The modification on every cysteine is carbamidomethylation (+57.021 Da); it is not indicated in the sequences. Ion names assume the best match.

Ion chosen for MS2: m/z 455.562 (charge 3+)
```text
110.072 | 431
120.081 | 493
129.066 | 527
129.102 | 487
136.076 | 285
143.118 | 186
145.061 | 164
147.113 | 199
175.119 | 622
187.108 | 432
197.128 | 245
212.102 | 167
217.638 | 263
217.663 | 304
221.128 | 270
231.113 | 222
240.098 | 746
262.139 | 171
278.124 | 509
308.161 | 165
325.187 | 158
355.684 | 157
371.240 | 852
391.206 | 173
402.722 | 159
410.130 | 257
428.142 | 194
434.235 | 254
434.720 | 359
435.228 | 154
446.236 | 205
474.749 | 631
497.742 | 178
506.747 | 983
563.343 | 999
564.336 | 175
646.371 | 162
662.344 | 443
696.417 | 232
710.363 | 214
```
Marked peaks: y9(2+) at 506.747 | b2 at 240.098 | y9-CH4SO(2+) at 474.749 | y1 at 175.119 | y7(2+) at 434.720 | imm Y at 136.076 | y5 at 710.363 | y9-H2O(2+) at 497.742 | y6(2+) at 391.206 | a2 at 212.102 | y7-CH4SO(2+) at 402.722 | a3 at 325.187 | y5(2+) at 355.684
Interpretation: [Gln->pyro-Glu]-QQIGSSAM[Oxidation]PYKR
Certainty: 99%
Modifications: cyclisation to pyroglutamate on the N-terminus and oxidation on M8 | Molecular formula: C58H93N17O19S | Monoisotopic mass: 1363.6554 Da | Share of listed intensity explained: 35% | Bond coverage: 6 of 11

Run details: Sample origin: Homo sapiens. Proteins were subjected to digestion with trypsin. Acquisition: HCD on Q Exactive.